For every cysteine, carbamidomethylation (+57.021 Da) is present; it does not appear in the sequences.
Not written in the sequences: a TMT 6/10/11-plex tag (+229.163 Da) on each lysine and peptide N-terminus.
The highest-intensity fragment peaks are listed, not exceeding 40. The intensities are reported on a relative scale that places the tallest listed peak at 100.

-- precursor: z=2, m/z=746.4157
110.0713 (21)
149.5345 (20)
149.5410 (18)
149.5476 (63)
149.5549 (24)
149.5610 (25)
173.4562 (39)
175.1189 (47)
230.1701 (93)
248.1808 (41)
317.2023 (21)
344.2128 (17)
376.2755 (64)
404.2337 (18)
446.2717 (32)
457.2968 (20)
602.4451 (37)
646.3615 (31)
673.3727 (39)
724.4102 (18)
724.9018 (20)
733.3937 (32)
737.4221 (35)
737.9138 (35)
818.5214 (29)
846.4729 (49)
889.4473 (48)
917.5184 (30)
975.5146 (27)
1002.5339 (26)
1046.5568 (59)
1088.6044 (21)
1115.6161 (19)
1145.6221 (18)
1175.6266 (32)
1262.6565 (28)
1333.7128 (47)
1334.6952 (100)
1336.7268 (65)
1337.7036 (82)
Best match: SSIESLAEVTAR - very strong, 99%
Theoretical neutral mass: 1490.8143 Da; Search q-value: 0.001; Protein's organism: Homo sapiens; Measured neutral mass: 1490.817 Da; Termini: one end was not made by the enzyme; Order not shown by the fragments: T10-A11
Peak labels: y1 175.12; tag ion 230.17; b1 317.20; b2 404.23; y4 446.27; b4 646.36; b5 733.39; b6 846.47; b7 917.52; y9 975.51; b8 1046.56; y10 1088.60; b9 1145.62; y11 1175.63

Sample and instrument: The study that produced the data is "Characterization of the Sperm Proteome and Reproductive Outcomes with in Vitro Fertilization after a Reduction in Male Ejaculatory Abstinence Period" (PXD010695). Species: Homo sapiens. Experimental condition: material: sperm from semen; clinical group: normal. Cleaved with trypsin. Acquisition: HCD on Orbitrap Fusion.